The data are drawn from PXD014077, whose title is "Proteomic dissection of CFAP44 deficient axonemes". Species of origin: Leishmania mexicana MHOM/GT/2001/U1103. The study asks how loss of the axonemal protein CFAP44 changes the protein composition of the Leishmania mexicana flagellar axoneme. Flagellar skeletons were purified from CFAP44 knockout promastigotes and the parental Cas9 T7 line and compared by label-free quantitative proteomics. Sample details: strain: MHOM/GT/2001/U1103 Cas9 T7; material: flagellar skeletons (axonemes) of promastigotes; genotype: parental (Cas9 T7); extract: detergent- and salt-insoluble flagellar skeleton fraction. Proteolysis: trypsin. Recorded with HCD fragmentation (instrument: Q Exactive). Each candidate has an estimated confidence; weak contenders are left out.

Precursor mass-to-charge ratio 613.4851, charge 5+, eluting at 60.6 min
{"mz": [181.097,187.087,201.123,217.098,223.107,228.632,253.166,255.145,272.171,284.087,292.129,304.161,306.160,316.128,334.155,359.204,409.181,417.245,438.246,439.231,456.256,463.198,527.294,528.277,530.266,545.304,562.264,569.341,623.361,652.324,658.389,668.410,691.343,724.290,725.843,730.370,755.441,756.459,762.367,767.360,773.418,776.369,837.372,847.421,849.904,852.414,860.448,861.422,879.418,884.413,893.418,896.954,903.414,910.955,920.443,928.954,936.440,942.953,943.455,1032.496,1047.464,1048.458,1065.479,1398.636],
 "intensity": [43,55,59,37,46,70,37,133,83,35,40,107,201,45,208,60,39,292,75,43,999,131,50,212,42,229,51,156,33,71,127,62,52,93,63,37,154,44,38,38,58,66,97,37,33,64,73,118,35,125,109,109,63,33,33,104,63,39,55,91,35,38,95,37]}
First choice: FWEVIADEHGVDPTGSYQGDSDLQLER
Match confidence: 90%
Modifications: none | Elemental formula: C134H195N35O48 | Theoretical neutral mass: 3062.3894 Da | Precursor mass error: -0.1 ppm | Intensity explained: 34% | Cleavages seen: 12 of 26 | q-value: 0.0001 | Measured neutral mass: 3062.389 Da
Peak labels: 304.161: y2 | 306.160: a2 | 334.155: b2 | 409.181: internal-HGVD | 417.245: y3 | 463.198: b3 | 527.294: y4-H2O | 528.277: y4-NH3 | 545.304: y4 | 562.264: b4 | 658.389: y5 | 773.418: y6 | 860.448: y7 | 861.422: b7 | 1032.496: y9 | 1398.636: b12